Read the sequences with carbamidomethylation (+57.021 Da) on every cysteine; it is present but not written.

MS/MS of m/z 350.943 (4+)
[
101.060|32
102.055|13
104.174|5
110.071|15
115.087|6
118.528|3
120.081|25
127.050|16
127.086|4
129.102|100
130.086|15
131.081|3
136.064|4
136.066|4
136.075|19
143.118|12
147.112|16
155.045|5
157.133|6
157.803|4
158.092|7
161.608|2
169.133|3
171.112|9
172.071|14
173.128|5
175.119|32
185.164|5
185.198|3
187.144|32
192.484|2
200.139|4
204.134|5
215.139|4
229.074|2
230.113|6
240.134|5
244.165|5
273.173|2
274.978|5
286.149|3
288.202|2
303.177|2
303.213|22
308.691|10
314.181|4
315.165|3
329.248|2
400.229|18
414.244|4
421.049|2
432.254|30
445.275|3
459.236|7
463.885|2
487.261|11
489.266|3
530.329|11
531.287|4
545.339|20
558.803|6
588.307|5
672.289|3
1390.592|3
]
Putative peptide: IGNAKGDEALEKR, 99%
Modified residues: none | Elemental formula: C58H101N19O21 | Share of listed intensity explained: 28% | Bond coverage: 8 of 12 | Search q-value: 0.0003 | Source protein: Phosphoserine aminotransferase (Psat1, Q99K85) | Position in protein: 307-319 | Measured neutral mass: 1399.743 Da
Annotated peaks: 175.119 (y1 +R), 303.213 (y2 +K), 432.254 (y3 +E), 545.339 (y4 +L), 273.173 (y4++), 308.691 (y5++ +A), 459.236 (y8++ +GDE), 558.803 (y10++ +AK), 171.112 (b2 +IG), 158.092 (y1-NH3), 414.244 (y3-H2O), 143.118 (a2), 314.181 (internal-NAK), 102.055 (immonium E)

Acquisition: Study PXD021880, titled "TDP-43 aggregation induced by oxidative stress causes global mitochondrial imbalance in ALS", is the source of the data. Taxon: Mus musculus. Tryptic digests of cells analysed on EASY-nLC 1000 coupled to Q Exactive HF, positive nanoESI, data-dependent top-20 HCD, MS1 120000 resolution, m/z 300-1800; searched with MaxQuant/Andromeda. Enzyme used for proteolysis: trypsin. Instrument of acquisition: Q Exactive HF. These are deconvoluted peaks, so an ion of higher charge, the precursor included, can appear at its 1+ m/z.